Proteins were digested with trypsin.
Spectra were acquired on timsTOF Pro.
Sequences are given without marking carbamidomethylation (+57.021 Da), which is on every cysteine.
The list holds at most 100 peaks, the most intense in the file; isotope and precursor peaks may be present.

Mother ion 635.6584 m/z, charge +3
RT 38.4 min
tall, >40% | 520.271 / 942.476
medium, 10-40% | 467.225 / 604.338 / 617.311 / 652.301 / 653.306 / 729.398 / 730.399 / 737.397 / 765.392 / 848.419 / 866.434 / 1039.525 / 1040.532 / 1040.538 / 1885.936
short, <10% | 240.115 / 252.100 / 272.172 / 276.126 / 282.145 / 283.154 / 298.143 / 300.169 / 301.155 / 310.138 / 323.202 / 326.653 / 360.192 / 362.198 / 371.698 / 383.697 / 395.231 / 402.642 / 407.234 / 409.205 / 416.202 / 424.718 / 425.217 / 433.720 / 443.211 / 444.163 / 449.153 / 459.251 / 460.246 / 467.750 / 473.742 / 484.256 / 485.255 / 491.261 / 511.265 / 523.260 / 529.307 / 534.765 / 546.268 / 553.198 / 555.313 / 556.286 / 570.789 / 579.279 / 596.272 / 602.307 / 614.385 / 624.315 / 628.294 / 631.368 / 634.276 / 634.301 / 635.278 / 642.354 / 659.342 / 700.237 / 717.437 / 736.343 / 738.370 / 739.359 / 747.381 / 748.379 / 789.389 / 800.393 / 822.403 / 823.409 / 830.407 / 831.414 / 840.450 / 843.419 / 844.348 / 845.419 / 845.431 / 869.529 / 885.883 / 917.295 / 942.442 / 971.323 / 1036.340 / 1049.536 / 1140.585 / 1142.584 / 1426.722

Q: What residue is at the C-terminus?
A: R (arginine).

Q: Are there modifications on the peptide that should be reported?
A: No, none.

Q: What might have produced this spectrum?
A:
#1 HTIDQGLTPPDLANAWR (99%)

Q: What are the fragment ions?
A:
* 298.143 = b5 2+
* 310.138 = internal PPD
* 326.653 = b6 2+
* 424.718 = b8-H2O 2+
* 425.217 = b8-NH3 2+
* 433.720 = b8 2+
* 467.225 = b4
* 473.742 = b9-NH3 2+
* 511.265 = y9-H2O 2+
* 520.271 = y9 2+
* 546.268 = y4
* 556.286 = y15 3+
* 570.789 = y10 2+
* 579.279 = b11-H2O 2+
* 617.311 = y5
* 652.301 = b6
* 653.306 = b6 M+1
* 747.381 = b7-H2O
* 748.379 = b7-H2O M+1
* 765.392 = b7
* 845.431 = y7
* 848.419 = b8-H2O
* 866.434 = b8
* 942.476 = y8
* 1039.525 = y9
* 1040.532 = y9 M+1
* 1140.585 = y10